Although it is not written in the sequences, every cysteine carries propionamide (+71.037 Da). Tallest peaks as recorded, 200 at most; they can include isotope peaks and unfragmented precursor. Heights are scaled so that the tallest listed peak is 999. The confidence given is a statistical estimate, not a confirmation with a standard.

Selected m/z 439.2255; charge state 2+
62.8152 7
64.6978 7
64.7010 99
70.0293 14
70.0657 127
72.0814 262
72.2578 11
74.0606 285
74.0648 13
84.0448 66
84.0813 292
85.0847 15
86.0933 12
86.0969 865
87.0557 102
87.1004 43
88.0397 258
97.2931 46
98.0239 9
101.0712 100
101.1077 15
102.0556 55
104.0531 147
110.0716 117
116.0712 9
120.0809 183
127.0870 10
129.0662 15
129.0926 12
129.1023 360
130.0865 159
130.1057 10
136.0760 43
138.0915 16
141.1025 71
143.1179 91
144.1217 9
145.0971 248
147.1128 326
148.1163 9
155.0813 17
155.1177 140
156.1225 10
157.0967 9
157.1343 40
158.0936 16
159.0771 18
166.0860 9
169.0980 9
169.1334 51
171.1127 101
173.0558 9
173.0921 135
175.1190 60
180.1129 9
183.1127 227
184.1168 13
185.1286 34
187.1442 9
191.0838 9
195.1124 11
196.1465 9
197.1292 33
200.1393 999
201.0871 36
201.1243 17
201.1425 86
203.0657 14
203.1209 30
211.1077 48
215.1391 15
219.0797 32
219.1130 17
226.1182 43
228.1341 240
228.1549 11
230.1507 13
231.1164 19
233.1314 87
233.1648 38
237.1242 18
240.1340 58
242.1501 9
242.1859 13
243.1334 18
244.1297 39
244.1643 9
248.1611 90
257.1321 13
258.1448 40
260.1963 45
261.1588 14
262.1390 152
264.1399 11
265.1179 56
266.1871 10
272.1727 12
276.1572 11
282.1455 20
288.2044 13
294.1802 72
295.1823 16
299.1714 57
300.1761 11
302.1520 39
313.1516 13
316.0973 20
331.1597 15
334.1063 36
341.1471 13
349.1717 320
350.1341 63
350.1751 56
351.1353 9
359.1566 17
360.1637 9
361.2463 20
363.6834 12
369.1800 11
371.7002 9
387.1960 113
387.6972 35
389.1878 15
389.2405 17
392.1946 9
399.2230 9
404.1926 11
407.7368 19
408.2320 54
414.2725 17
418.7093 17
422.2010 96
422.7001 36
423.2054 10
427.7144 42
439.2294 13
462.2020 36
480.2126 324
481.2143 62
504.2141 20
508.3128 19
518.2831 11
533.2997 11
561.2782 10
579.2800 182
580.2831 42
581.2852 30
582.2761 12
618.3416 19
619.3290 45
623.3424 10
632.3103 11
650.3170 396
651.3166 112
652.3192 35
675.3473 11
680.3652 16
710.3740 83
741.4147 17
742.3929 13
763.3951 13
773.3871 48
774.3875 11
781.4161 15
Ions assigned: {"147.1128": "y1", "262.1390": "y2", "349.1717": "y3", "480.2126": "y4", "579.2800": "y5", "650.3170": "y6", "763.3951": "y7", "228.1341": "b2", "299.1714": "b3", "129.1023": "y1-H2O", "130.0865": "y1-NH3", "244.1297": "y2-H2O", "331.1597": "y3-H2O", "462.2020": "y4-H2O", "632.3103": "y6-H2O", "211.1077": "b2-NH3", "282.1455": "b3-NH3", "87.0557": "a1", "200.1393": "a2", "143.1179": "AV-CO internal", "157.1343": "LA-CO internal", "171.1127": "AV internal", "185.1286": "LA internal", "191.0838": "MS-CO internal", "203.0657": "SD internal", "203.1209": "VM-CO internal", "219.0797": "MS internal", "231.1164": "VM internal", "302.1520": "AVM internal", "316.0973": "MSD-H2O internal", "334.1063": "MSD internal", "389.1878": "AVMS internal", "72.0814": "imm(V)", "84.0813": "imm(K-NH3)", "86.0969": "imm(L/I)", "88.0397": "imm(D)", "101.1077": "imm(K)", "104.0531": "imm(M)", "85.0847": "imm(K-NH3) iso1", "87.1004": "imm(L/I) iso1", "130.1057": "y1-H2O iso1", "144.1217": "AV-CO internal iso1", "148.1163": "y1 iso1", "201.1425": "a2 iso1", "300.1761": "b3 iso1", "350.1751": "y3 iso1", "481.2143": "y4 iso1", "580.2831": "y5 iso1", "581.2852": "y5 iso2", "651.3166": "y6 iso1", "652.3192": "y6 iso2"}
Likeliest peptide: NLAVMSDK
Assignment confidence: 0.99
Modifications: none | Chemical formula: C36H64N10O13S | Monoisotopic mass: 876.4375 Da | Explained intensity: 61% | Measured neutral mass: 876.436 Da

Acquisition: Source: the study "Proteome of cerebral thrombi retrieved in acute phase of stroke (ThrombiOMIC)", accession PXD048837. Sample origin: Homo sapiens. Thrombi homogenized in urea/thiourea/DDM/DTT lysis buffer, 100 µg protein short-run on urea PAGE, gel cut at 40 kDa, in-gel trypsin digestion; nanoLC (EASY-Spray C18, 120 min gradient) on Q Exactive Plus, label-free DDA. Sample conditions: material: cerebral thrombus; clinical group: acute ischemic stroke with large vessel occlusion; treatment: mechanical thrombectomy; extract: gel portion 130-40 kDa, in-gel tryptic digest. Digestion of the proteins employed trypsin. Fragmentation used: HCD.